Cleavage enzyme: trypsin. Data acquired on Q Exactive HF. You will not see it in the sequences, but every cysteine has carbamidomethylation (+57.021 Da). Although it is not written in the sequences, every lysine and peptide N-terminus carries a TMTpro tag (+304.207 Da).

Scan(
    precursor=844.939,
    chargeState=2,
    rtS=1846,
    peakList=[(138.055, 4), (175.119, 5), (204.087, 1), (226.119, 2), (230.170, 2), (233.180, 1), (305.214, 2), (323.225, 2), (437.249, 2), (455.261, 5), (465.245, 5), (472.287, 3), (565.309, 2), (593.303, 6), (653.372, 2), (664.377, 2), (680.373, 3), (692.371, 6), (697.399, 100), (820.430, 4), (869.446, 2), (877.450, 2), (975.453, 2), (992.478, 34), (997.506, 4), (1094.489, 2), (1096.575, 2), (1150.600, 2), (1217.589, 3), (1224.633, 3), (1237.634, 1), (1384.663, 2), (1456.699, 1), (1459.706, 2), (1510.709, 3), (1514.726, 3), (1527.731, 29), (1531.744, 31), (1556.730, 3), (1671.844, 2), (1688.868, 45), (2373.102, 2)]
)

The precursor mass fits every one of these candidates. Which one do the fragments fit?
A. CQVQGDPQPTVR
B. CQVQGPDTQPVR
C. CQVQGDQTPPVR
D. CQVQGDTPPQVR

CQVQGDPQPTVR, option A. For the b and y ions, the match counts are 14 for A, 10 for B, 12 for C and 12 for D.

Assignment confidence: firm
Annotated peaks: y1 (175.119); y4 (472.287); y6 (697.399); y8 (869.446); y9 (997.506); y10 (1096.575); y11 (1224.633); b1 (465.245); b2 (593.303); b3 (692.371); b4 (820.430); b5 (877.450); b6 (992.478); b8 (1217.589); y4-NH3 (455.261); y6-NH3 (680.373); b6-NH3 (975.453); a1 (437.249); a2 (565.309); a3 (664.377); parent (1688.868); PQ internal (226.119); intact tag (305.214)